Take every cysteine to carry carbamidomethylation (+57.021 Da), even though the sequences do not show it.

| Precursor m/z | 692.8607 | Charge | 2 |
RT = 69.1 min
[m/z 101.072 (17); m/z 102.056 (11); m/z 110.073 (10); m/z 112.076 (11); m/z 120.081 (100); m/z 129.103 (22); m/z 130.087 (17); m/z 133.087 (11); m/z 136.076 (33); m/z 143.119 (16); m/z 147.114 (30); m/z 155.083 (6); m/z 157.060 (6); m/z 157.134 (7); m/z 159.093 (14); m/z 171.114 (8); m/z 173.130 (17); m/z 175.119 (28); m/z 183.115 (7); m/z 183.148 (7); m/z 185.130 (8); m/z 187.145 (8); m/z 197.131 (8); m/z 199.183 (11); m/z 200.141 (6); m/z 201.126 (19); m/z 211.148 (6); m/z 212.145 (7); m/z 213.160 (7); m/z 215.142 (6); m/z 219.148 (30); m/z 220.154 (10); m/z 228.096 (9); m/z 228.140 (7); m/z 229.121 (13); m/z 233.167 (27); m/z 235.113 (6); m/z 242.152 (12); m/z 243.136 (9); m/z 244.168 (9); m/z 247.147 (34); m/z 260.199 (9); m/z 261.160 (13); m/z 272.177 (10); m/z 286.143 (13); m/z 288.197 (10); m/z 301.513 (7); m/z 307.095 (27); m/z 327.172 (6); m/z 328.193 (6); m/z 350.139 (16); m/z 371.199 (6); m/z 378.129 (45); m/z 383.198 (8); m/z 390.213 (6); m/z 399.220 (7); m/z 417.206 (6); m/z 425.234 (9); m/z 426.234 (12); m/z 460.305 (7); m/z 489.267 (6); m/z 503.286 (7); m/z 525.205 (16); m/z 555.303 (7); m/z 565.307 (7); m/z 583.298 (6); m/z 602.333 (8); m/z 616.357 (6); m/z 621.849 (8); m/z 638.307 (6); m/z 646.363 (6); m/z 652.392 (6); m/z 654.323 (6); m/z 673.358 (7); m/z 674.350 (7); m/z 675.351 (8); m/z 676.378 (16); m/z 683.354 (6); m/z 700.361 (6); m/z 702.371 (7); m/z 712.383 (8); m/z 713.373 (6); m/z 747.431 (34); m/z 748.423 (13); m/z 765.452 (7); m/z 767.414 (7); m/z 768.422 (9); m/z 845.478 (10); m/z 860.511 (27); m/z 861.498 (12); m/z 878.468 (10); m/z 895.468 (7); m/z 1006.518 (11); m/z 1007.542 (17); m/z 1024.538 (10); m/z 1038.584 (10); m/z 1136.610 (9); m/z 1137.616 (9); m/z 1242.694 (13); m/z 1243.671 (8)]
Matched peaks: {"y_1": 147.114, "y_2": 260.199, "y_4": 460.305, "y_6": 676.378, "y_7": 747.431, "y_8": 860.511, "b_2": 307.095, "b_3": 378.129, "b_4": 525.205, "y_1-H2O": 129.103, "y_1-NH3": 130.087, "a_3": 350.139, "immonium E": 102.056, "immonium F": 120.081, "immonium Y": 136.076}
Rank 1: (fo)-YDAFLASESLIK
Assignment confidence: strong, 90%
PTMs: formylation on the N-terminus | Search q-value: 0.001 | From protein: Large ribosomal subunit protein uL1 (RPL10A, P62906) | Taxon: Homo sapiens | Measured neutral mass: 1383.707 Da | Residues the ladder does not order: Y1-D2, S7-E8, S9-L10

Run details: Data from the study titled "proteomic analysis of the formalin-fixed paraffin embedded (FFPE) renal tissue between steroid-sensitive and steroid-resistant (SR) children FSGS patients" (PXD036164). The biological material was derived from Homo sapiens. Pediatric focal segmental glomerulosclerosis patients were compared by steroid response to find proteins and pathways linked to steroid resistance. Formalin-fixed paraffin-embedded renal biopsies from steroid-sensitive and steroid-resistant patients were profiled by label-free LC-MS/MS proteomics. The sample: material: kidney biopsy, formalin-fixed paraffin-embedded; clinical group: focal segmental glomerulosclerosis (children). The enzyme used for digestion was trypsin. How were the spectra acquired? On Q Exactive HF, using HCD.